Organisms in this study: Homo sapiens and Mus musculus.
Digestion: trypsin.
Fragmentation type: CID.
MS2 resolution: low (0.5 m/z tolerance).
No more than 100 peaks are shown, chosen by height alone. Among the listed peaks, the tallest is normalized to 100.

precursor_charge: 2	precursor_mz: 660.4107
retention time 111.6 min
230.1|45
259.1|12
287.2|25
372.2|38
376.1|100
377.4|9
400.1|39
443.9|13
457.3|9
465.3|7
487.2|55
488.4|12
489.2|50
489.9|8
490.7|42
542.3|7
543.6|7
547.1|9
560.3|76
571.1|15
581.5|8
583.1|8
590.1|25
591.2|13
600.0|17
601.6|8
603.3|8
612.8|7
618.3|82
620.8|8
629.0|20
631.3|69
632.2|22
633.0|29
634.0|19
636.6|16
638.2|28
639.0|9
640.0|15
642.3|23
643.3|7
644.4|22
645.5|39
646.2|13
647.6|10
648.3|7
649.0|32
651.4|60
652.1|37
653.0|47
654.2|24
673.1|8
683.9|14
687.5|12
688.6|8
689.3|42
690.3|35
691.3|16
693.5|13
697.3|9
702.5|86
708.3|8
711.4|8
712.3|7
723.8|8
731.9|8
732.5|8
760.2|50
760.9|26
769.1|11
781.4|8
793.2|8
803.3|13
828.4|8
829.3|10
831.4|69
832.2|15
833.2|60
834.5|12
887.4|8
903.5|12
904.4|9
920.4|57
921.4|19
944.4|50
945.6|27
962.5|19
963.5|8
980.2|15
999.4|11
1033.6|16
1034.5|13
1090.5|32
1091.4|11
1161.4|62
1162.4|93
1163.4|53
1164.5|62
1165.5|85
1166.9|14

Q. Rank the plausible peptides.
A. (+229.16)-GLSMAAALK(+229.16) (prob. 0.99)

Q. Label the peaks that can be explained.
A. 376.1 = y1, 489.2 = y2, 560.3 = y3, 631.3 = y4, 702.5 = y5, 833.2 = y6, 920.4 = y7, 1033.6 = y8, 287.2 = b1, 400.1 = b2, 487.2 = b3, 618.3 = b4, 689.3 = b5, 760.2 = b6, 831.4 = b7, 944.4 = b8, 542.3 = y3-H2O, 259.1 = a1, 372.2 = a2, 651.4 = p-H2O++, 632.2 = y4 isotope, 832.2 = b7 isotope, 921.4 = y7 isotope, 945.6 = b8 isotope, 1034.5 = y8 isotope

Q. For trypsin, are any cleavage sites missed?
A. None were missed.

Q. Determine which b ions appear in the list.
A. b1, b2, b3, b4, b5, b6, b7 and b8.

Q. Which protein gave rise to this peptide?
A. DENN domain-containing protein 1A (Dennd1a, Q8K382, Mus musculus), residues 622 to 630; number of other genes with the same peptide: 1.